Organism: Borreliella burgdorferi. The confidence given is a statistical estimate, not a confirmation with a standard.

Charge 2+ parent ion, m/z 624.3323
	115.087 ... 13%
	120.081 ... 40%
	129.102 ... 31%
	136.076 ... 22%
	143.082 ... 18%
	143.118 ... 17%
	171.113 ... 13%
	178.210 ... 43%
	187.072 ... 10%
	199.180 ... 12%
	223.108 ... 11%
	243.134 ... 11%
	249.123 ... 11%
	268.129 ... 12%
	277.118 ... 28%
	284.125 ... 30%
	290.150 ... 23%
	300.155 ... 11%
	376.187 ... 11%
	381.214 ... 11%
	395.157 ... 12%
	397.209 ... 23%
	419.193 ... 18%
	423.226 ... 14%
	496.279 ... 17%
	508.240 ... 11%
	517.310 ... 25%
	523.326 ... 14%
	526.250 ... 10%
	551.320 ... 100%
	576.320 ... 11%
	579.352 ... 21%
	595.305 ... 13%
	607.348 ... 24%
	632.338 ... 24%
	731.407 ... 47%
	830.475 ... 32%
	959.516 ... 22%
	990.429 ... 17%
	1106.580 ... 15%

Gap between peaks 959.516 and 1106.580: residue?
The separation is 147.064, consistent with phenylalanine (F) at residue mass 147.068.

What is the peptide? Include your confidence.
(+42.01)-VFEVVDTAGIR - 99%

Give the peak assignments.
imm(F) 120.08
int FEV 376.19
y5 517.31
y6 632.34
y7 731.41
y8 830.48
y9 959.52
y10 1106.58

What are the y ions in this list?
y5, y6, y7, y8, y9 and y10.

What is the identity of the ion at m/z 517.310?
The signal at m/z 517.310 is annotated y5: the last 5 residues (TAGIR), charge 1+.

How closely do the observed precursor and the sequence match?
Calculated m/z: 624.3352; error: -4.6 ppm.